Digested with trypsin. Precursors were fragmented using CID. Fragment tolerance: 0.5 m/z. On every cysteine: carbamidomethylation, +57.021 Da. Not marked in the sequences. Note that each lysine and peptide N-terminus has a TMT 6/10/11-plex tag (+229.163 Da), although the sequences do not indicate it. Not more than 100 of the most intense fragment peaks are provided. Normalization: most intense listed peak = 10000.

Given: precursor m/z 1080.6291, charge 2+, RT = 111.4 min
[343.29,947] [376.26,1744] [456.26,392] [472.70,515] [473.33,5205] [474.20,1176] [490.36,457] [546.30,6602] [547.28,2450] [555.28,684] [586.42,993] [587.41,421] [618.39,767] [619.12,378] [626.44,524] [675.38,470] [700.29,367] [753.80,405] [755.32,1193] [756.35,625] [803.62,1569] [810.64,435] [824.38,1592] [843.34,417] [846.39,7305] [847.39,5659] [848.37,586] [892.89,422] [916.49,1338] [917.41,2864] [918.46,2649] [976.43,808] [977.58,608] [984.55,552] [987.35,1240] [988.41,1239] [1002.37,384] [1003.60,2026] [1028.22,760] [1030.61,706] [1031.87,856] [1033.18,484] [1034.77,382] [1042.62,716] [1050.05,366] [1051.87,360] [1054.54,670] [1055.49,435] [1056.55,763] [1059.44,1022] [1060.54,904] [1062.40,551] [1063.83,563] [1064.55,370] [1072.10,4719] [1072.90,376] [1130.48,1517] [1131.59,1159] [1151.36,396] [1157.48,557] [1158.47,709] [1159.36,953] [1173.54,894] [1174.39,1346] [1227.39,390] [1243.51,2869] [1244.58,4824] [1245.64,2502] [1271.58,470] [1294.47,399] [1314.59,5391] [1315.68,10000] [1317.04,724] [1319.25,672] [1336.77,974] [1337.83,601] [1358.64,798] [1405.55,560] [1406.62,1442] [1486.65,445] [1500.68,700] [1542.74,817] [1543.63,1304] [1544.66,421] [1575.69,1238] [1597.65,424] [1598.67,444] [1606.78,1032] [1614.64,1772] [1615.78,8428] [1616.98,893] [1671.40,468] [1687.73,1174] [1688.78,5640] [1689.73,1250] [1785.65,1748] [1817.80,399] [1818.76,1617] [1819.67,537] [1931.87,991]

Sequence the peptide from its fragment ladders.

The precursor, m/z 1080.6291 with charge state 2+, has neutral mass 2159.244 Da.

y fragments, read from the C-terminus, starting with one water and one proton (19.018):
y1 376.26: +357.24 = K(+229.16)
y2 473.33: +97.07 = P
y3 586.42: +113.09 = L/I
y5 846.39: +259.97 = a gap consistent with E + M, or F + L/I, or L/I + M(+15.99), or P + Y
y6 917.41: +71.02 = A
y7 1030.61: +113.20 = L/I
y ion 1158.47: +127.86 = a gap consistent with Q, or A + G
y ion 1405.55: +247.08 = a gap consistent with C(+57.02) + S
y ion 1817.80: +412.25 = residues not identified by this step
Whole peptide (MH+) minus the last y ion: 342.45 = L/I with the terminal +229.16

b ions in order from the N-terminus, measured from a proton (1.007):
b1 343.29: +342.28 = L/I with the terminal +229.16
b2 456.26: +112.97 = L/I
b3 555.28: +99.02 = V
b4 626.44: +71.16 = A
b5 755.32: +128.88 = E
b7 1002.37: +247.05 = a gap consistent with C(+57.02) + S
b8 1059.44: +57.07 = G
b9 1130.48: +71.04 = A
b10 1243.51: +113.03 = L/I
b11 1314.59: +71.08 = A

Putting the steps together: LLVAE(247.05 Da)GALA(259.97 Da)LPK. This is not a full sequence. Leu and Ile weigh the same, so both are written L.

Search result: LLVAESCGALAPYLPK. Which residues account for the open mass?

247.05 = SC[Carbamidomethyl] (calculated 247.063)
259.97 = PY (calculated 260.116)
Whole peptide: calculated 2159.243 Da, measured 2159.244.

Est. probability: 99%
Peak labels:
  343.29 b_1+
  376.26 y_1+
  456.26 b_2+
  473.33 y_2+
  474.20 y_2+ isotope
  555.28 b_3+
  586.42 y_3+
  587.41 y_3+ isotope
  626.44 b_4+
  755.32 b_5+
  756.35 b_5+ isotope
  803.62 y_13++
  824.38 b_6-H2O+
  846.39 y_5+
  917.41 y_6+
  984.55 b_7-H2O+
  1002.37 b_7+
  1030.61 y_7+
  1059.44 b_8+
  1130.48 b_9+
  1131.59 b_9+ isotope
  1158.47 y_9+
  1243.51 b_10+
  1314.59 b_11+
  1405.55 y_11+
  1687.73 b_14+ or y_14-NH3+
  1817.80 y_15+